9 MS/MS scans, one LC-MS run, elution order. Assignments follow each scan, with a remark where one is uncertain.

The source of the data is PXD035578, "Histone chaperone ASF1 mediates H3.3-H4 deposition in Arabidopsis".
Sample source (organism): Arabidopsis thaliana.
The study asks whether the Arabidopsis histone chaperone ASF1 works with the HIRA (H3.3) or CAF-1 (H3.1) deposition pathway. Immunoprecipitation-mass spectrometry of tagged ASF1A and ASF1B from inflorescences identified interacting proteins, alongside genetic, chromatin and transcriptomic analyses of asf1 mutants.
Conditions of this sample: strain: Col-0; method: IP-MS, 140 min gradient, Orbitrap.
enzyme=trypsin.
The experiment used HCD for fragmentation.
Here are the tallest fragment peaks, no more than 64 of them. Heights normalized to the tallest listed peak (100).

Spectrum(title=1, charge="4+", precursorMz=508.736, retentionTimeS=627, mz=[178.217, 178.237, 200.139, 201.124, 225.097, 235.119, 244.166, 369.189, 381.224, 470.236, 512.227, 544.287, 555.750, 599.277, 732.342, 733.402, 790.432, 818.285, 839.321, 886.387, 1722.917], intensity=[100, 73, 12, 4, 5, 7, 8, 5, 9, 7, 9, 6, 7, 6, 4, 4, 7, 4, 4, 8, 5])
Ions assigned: 381.224 [y3] | 369.189 [b3] | 470.236 [b4] | 599.277 [b5] | 886.387 [b8] | 512.227 [b9^2+] | 555.750 [b10^2+]
Best hit: RPDTESAEHSPAQDEPHK as its M+1 isotope
Match probability: 90%
PTMs: none

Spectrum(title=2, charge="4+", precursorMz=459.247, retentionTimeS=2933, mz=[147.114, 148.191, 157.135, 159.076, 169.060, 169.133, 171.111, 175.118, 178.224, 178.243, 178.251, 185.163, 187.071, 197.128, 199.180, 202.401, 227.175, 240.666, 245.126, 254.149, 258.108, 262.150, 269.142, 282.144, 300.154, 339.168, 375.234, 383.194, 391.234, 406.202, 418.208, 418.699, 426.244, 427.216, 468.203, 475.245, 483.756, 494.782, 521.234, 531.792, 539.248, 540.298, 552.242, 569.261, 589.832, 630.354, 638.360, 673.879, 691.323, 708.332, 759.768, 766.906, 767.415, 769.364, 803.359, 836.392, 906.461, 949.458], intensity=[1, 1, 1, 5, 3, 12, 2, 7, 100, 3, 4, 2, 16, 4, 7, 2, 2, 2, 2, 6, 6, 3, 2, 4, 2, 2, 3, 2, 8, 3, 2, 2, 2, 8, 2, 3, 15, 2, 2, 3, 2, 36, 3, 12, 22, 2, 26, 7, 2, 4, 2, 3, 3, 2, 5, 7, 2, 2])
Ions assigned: 175.118 [y1] | 569.261 [y4] | 427.216 [y6^2+] | 483.756 [y7^2+] | 540.298 [y8^2+] | 589.832 [y9^2+] | 638.360 [y10^2+] | 673.879 [y11^2+] | 766.906 [y13^2+] | 187.071 [b2] | 300.154 [b3] | 552.242 [y4-NH3] | 708.332 [y5-NH3] | 836.392 [y6-NH3] | 418.699 [y6-NH3^2+] | 475.245 [y7-NH3^2+] | 531.792 [y8-NH3^2+] | 169.060 [b2-H2O] | 282.144 [b3-H2O] | 339.168 [b4-H2O] | 468.203 [b5-H2O] | 539.248 [b6-H2O] | 159.076 [a2] | 169.133 [int(PV-CO)] | 171.111 [int(GI)] | 197.128 [int(PV)] | 199.180 [int(LI-CO)] | 227.175 [int(LI)] | 258.108 [int(GEA)]
Best hit: EGIGEAPVLIQRPHC[+57.0215]R as its M+2 isotope
Match probability: 99%
PTMs: carbamidomethylation on C15

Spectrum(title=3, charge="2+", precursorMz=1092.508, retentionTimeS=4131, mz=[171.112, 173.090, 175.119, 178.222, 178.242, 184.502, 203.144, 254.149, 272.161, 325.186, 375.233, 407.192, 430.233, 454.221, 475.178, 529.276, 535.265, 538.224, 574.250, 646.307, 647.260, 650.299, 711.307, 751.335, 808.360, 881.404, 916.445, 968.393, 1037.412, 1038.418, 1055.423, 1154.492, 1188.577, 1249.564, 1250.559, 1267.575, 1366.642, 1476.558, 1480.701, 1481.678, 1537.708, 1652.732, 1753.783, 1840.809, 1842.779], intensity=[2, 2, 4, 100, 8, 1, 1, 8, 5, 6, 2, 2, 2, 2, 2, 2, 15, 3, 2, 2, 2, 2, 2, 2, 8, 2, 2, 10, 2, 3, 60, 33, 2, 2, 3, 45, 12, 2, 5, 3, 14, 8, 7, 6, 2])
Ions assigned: 175.119 [y1] | 375.233 [y3] | 535.265 [y4] | 751.335 [y6] | 808.360 [y7] | 968.393 [y8] | 1055.423 [y9] | 1154.492 [y10] | 1267.575 [y11] | 1366.642 [y12] | 1480.701 [y13] | 1537.708 [y14] | 1652.732 [y15] | 1753.783 [y16] | 1840.809 [y17] | 171.112 [b2] | 272.161 [b3] | 430.233 [b5] | 646.307 [b7] | 916.445 [b10] | 1037.412 [y9-H2O] | 1249.564 [y11-H2O] | 1250.559 [y11-NH3] | 254.149 [b3-H2O] | 325.186 [b4-H2O] | 173.090 [int(TA)] | 1038.418 [y9-H2O isotope]
Best hit: GLTASTDGNVLVSC[+57.0215]GTDC[+57.0215]TVR as its M+1 isotope
Match probability: 99%
PTMs: carbamidomethylation on C14 and carbamidomethylation on C18

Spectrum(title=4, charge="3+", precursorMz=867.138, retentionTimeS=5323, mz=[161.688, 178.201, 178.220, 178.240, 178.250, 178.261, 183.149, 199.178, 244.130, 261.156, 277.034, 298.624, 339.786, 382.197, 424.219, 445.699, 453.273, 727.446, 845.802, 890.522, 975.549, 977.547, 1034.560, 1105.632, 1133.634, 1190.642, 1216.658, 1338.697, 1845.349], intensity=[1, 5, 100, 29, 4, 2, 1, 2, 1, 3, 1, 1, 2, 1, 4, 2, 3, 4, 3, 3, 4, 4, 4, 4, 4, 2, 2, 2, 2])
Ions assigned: 261.156 [y2] | 424.219 [y3] | 975.549 [y8] | 727.446 [b7] | 890.522 [b8] | 977.547 [b9] | 1034.560 [b10] | 1133.634 [b11] | 1190.642 [b12] | 244.130 [y2-NH3] | 1105.632 [a11]
Best hit: RLTGVSLYSGVGM[+15.9949]GTKPLELVYNK as its M+1 isotope
Match probability: 90%
PTMs: oxidation on M13

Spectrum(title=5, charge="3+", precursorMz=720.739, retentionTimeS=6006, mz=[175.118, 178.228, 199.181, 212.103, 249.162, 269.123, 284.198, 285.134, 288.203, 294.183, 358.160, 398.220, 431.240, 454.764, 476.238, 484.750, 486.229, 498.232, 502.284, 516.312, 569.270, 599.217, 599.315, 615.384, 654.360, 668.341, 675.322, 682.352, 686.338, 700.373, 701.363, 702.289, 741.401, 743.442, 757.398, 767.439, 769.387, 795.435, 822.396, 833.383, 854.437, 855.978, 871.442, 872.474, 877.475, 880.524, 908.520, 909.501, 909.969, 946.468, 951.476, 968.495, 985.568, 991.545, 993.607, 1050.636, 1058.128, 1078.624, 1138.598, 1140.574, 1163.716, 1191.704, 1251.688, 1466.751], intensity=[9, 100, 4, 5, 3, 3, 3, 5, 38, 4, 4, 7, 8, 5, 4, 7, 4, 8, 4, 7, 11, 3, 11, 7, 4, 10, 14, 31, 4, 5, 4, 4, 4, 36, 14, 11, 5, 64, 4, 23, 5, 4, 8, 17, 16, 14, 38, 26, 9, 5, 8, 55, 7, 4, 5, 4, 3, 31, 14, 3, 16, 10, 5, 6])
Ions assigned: 294.183 [y2] | 431.240 [y3] | 700.373 [y6] | 757.398 [y7] | 871.442 [y8] | 968.495 [y9] | 484.750 [y9^2+] | 1138.598 [y11] | 1251.688 [y12] | 498.232 [b4] | 569.270 [b5] | 285.134 [b5^2+] | 682.352 [b6] | 795.435 [b7] | 398.220 [b7^2+] | 908.520 [b8] | 454.764 [b8^2+] | 1078.624 [b10] | 1191.704 [b11] | 951.476 [y9-NH3] | 476.238 [y9-NH3^2+] | 269.123 [b2-NH3] | 855.978 [b17-H2O^2+] | 654.360 [a6] | 767.439 [a7] | 880.524 [a8] | 1050.636 [a10] | 1163.716 [a11] | 212.103 [int(PN)] | 284.198 [int(IIG)]
Best hit: REPDALLIIGLPNGPTAHFK as its M+1 isotope
Match probability: 99%
PTMs: none

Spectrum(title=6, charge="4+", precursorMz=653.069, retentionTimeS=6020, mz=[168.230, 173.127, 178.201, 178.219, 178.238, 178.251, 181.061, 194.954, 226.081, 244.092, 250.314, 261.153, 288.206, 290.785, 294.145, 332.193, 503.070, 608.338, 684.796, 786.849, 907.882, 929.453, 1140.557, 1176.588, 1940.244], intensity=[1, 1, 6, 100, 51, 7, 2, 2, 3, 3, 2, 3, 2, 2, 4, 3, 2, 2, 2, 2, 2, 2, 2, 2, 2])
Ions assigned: 261.153 [y2] | 332.193 [y3] | 608.338 [y5] | 244.092 [b2] | 226.081 [b2-H2O]
Best hit: ENLENYGAYHM[+15.9949]GHLLLEYIANK as its M+1 isotope
Match probability: 60%

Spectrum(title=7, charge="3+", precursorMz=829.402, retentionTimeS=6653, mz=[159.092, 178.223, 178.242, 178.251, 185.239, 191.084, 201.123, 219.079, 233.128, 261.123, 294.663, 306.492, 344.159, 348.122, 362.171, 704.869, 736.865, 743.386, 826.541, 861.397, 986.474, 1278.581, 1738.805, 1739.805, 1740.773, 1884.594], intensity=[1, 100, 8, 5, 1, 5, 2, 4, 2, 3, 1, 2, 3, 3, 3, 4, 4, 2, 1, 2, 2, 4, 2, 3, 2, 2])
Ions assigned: 743.386 [y6] | 986.474 [y8] | 1278.581 [y10] | 1738.805 [y14] | 219.079 [b2] | 348.122 [b3] | 861.397 [y14-NH3^2+] | 191.084 [a2] | 1739.805 [y14 isotope]
Best hit: SMELSVVPYTVYENEVC[+57.0215]SIHK as its M+2 isotope
Match probability: 90%
PTMs: carbamidomethylation on C17

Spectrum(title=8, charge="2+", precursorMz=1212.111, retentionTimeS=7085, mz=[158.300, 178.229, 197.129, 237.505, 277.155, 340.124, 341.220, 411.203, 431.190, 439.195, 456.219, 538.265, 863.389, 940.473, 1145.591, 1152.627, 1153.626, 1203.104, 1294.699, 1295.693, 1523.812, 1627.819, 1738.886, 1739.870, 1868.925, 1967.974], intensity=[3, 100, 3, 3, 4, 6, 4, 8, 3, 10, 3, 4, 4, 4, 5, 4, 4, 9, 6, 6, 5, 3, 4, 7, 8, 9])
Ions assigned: 940.473 [y8] | 1152.627 [y10] | 1294.699 [y12] | 1738.886 [y16] | 456.219 [b5] | 340.124 [b4-NH3] | 439.195 [b5-NH3] | 538.265 [b6-NH3] | 1203.104 [precursor-NH3^2+] | 1153.626 [y10 isotope] | 1295.693 [y12 isotope]
Best hit: QGNGVVESEVEAALVRPVVDEEP as its M+1 isotope
Match probability: 60%

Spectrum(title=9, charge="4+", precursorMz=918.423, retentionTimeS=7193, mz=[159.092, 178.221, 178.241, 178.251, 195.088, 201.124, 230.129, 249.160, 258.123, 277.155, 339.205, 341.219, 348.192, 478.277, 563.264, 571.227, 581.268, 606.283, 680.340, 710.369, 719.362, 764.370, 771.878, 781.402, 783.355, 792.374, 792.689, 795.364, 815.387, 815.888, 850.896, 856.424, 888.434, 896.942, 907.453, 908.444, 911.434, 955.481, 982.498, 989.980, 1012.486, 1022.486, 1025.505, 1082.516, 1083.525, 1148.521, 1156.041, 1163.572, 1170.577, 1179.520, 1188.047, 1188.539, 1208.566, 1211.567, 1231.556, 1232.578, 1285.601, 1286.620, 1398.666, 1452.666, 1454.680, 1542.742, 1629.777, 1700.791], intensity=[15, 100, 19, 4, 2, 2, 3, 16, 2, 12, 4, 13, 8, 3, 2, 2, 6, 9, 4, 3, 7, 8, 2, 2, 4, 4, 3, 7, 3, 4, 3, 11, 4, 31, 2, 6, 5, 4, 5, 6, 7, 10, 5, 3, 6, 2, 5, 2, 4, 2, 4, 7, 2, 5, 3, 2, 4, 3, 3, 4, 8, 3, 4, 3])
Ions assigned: 606.283 [y4] | 719.362 [y5] | 856.424 [y6] | 955.481 [y7] | 1170.577 [y9] | 1285.601 [y10] | 1542.742 [y13] | 771.878 [y13^2+] | 1629.777 [y14] | 815.387 [y14^2+] | 1700.791 [y15] | 850.896 [y15^2+] | 907.453 [y16^2+] | 1188.047 [y21^2+] | 792.374 [y21^3+] | 1231.556 [y22^2+] | 195.088 [b2] | 581.268 [b6] | 680.340 [b7] | 795.364 [b8] | 908.444 [b9] | 1022.486 [b10] | 1208.566 [b11] | 1156.041 [y21-CH4SO^2+] | 1179.520 [y21-NH3^2+] | 563.264 [b6-H2O] | 159.092 [immonium W] | 815.888 [y14^2+ isotope] | 1188.539 [y21^2+ isotope]
Best hit: GHTADVVDLNWSPDDSM[+15.9949]LASGSLDNTVHIWNMR as its M+1 isotope
Match probability: 98%
PTMs: oxidation on M17